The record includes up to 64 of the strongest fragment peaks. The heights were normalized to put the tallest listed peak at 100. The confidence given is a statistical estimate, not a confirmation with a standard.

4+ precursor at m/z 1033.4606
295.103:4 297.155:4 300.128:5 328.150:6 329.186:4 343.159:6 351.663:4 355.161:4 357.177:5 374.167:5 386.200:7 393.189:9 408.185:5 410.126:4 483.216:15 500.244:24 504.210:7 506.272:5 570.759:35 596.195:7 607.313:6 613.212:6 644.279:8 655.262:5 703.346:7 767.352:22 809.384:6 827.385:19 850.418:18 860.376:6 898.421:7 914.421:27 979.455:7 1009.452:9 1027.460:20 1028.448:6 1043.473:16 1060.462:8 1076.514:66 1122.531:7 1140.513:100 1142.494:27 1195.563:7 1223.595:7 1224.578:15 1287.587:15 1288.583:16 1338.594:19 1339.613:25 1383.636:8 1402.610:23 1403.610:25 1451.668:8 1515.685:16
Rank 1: SLGQNPTEAELQDM(ox)INEVDADGNGTIDFPEFC(cam)TLM(ox)AR (prob. 90%)
PTMs: oxidation on M14, carbamidomethylation on C32 and oxidation on M35; Chemical formula: C172H268N46O66S3; Calculated mass: 4129.8191 Da; Matched intensity: 75%; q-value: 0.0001; Protein match: Calmodulin (PANT1444_LOCUS8027, A0A7S0HL05); Organism: Phaeocystis antarctica
Ions assigned: 1140.513 (y9), 1076.514 (y9-CH4SO), 570.759 (y9(2+)), 914.421 (y7), 1403.610 (y11 M+1), 500.244 (b5), 1402.610 (y11), 767.352 (y6), 1027.460 (b10), 827.385 (b8), 850.418 (y7-CH4SO), 1288.583 (y10 M+1), 1043.473 (y8), 1515.685 (y12), 483.216 (b5-NH3), 1287.587 (y10), 393.189 (y3), 1009.452 (b10-H2O), 1383.636 (b13), 1122.531 (b11-H2O), 898.421 (b9), 504.210 (internal LQDM(ox)), 386.200 (b4), 979.455 (y8-CH4SO), 328.150 (internal PTE), 343.159 (internal NEV), 809.384 (b8-H2O), 607.313 (y5), 357.177 (internal LQD), 506.272 (y4), 300.128 (internal GQN), 374.167 (internal FPE)

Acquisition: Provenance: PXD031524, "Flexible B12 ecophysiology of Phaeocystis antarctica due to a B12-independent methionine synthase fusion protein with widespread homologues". Organism(s): Phaeocystis antarctica. Proteolytic enzyme: trypsin. Analysis was carried out on Q Exactive.